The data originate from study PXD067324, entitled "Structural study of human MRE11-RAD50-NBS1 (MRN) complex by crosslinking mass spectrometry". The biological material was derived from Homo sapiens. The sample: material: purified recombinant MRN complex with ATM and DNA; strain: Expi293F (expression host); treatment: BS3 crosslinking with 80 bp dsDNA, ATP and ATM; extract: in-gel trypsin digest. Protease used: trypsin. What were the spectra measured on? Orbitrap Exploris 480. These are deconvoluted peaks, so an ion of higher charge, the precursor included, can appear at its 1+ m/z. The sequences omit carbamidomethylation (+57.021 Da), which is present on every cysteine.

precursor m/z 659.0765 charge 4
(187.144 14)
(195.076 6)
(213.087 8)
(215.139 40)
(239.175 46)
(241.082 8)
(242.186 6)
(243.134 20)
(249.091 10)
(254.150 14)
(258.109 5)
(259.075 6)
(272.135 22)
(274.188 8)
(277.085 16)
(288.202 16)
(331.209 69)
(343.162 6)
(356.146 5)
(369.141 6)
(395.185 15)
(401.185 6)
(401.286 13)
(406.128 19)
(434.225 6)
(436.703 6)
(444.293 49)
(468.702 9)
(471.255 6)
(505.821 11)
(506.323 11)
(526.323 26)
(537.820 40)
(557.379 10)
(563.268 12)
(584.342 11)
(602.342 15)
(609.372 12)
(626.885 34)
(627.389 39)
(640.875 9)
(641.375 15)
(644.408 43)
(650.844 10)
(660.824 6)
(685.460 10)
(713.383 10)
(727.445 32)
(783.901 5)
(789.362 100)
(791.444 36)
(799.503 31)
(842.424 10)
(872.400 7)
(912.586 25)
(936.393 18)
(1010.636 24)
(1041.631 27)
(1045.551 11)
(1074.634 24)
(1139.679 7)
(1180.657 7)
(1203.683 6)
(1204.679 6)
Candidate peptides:
1) LKNDIEEQETLLGTIM[Oxidation]PEEESAK | high, 90%
Mods: oxidation on M16 | Error: -0.8 ppm | Intensity explained: 20% | Bonds covered: 10 of 22 | Protein match: DNA repair protein RAD50 (RAD50, Q92878) | Protein positions: 764-786 | Precursor neutral mass: 2632.277 Da | Residues the ladder does not order: L1-K2, N3-D4, Q8-L11, L12-I15, P17-E18, E20-K23
What each peak is: 242.186 [b2] | 395.185 [y7^2] | 434.225 [y4] | 436.703 [y8-CH4SO^2] | 468.702 [y8^2] | 471.255 [b4] | 563.268 [y5] | 584.342 [b5] | 660.824 [y12^2] | 713.383 [b6] | 783.901 [b14-H2O^2] | 789.362 [y7] | 842.424 [b7] | 872.400 [y8-CH4SO] | 936.393 [y8]